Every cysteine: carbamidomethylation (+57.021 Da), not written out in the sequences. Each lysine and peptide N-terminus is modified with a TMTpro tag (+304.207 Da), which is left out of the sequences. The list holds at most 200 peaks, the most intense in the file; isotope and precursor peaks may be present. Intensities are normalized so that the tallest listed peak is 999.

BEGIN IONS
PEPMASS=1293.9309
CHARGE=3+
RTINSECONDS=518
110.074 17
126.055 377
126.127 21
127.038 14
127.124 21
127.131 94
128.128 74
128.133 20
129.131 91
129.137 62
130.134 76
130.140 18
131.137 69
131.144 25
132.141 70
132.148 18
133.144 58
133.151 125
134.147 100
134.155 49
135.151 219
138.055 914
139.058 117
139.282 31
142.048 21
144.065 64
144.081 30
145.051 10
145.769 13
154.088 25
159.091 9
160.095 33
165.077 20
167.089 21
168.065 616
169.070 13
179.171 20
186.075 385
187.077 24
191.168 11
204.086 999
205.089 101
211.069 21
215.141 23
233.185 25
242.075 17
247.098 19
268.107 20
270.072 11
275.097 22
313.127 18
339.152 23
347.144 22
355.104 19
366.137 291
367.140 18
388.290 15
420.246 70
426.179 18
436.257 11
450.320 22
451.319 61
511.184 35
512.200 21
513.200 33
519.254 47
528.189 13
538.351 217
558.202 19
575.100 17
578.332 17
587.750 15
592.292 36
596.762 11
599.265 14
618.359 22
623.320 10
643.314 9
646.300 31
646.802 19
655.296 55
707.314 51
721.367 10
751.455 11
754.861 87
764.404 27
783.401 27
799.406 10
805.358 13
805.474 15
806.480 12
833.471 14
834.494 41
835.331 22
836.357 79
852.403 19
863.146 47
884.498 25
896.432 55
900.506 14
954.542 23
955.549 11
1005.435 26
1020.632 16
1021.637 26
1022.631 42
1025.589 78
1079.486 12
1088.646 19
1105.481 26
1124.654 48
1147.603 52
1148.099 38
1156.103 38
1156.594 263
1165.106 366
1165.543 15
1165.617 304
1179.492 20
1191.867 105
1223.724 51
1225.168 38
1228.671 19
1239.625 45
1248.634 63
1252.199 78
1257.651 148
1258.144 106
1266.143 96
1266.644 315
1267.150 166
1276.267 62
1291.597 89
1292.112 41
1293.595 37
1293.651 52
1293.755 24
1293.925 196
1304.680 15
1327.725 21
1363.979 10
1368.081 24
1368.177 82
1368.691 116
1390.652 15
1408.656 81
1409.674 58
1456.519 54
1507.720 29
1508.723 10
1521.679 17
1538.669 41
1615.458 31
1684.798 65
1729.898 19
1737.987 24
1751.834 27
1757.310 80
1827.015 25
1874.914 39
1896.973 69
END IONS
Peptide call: DGDDEWTSVVVANVSK, glycosylated (about 1550 Da of glycan, composition uncertain), taking the precursor as the M+1 isotope peak - probable
Observed mass: 3878.771 Da
Labelled peaks: 451.319 [y1], 538.351 [y2], 1020.632 [y7], 592.292 [b3], 707.314 [b4], 836.357 [b5], 1408.656 [b10], 1507.720 [b11], 1105.481 [b7-H2O], 1390.652 [b10-H2O], 138.055 [HexNAc fragment oxonium], 144.065 [HexNAc fragment oxonium], 168.065 [HexNAc-2H2O oxonium], 186.075 [HexNAc-H2O oxonium], 204.086 [HexNAc oxonium], 366.137 [HexHexNAc oxonium], 512.200 [HexHexNAcFuc oxonium], 1165.106 [Y0²⁺], 1266.644 [Y1²⁺], 1368.177 [Y2²⁺], 1293.595 [precursor³⁺], 126.127 [tag reporter], 127.124 [tag reporter], 127.131 [tag reporter], 128.128 [tag reporter], 128.133 [tag reporter], 129.131 [tag reporter], 129.137 [tag reporter], 130.134 [tag reporter], 130.140 [tag reporter], 131.137 [tag reporter], 131.144 [tag reporter], 132.141 [tag reporter], 132.148 [tag reporter], 133.144 [tag reporter], 133.151 [tag reporter], 134.147 [tag reporter], 134.155 [tag reporter], 135.151 [tag reporter], 139.058 [HexNAc fragment oxonium+i], 169.070 [HexNAc-2H2O oxonium+i], 187.077 [HexNAc-H2O oxonium+i], 205.089 [HexNAc oxonium+i], 367.140 [HexHexNAc oxonium+i], 1165.617 [Y0²⁺+i], 1267.150 [Y1²⁺+i], 1508.723 [b11+i]

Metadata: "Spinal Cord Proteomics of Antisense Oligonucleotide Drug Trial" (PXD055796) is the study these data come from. Biological source: Homo sapiens. Experimental condition: run type: fraction series; material: spinal cord tissue; extract: high-pH reversed-phase peptide fraction; fraction: 60. The enzyme used for digestion was trypsin. How were the spectra acquired? On Orbitrap Astral, using HCD.